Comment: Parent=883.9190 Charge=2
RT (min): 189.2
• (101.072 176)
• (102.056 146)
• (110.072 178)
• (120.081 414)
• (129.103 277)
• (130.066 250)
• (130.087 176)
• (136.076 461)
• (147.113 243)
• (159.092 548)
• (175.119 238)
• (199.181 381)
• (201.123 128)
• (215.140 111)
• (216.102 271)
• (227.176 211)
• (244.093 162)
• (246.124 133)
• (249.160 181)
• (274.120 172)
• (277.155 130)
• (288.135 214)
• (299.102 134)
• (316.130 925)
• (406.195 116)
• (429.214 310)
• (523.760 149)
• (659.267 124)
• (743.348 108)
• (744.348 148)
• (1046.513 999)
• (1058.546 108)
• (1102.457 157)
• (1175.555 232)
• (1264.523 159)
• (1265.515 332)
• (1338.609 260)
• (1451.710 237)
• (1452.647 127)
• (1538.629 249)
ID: WELYEPC[Carbamidomethyl]C[Carbamidomethyl]QLLQK
ID confidence: 0.90
Mods: carbamidomethylation on C7 and carbamidomethylation on C8
Mass error: +3.8 ppm
Protein match: Cohesin subunit SA-3 (STAG3, Q9UJ98)
Protein positions: 718-730
Assignments:
ion	m/z
y8	1046.513
b2	316.130
imm. W	159.092
imm. Y	136.076
LL-CO internal	199.181
b3	429.214
y1-H2O	129.103
y10	1338.609
y1	147.113
y11	1451.710
y9	1175.555
a2	288.135
LL internal	227.176
LY-CO internal	249.160
imm. Q	101.072
y1-NH3	130.087
y8(2+)	523.760
imm. E	102.056
LY internal	277.155
PC[Carbamidomethyl]C[Carbamidomethyl]QL internal	659.267
ELY internal	406.195

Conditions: Taxon: Homo sapiens. Sample conditions: material: cell line; strain: IGROV1CP. Proteins were subjected to digestion with trypsin. Note that fragmentation was by HCD.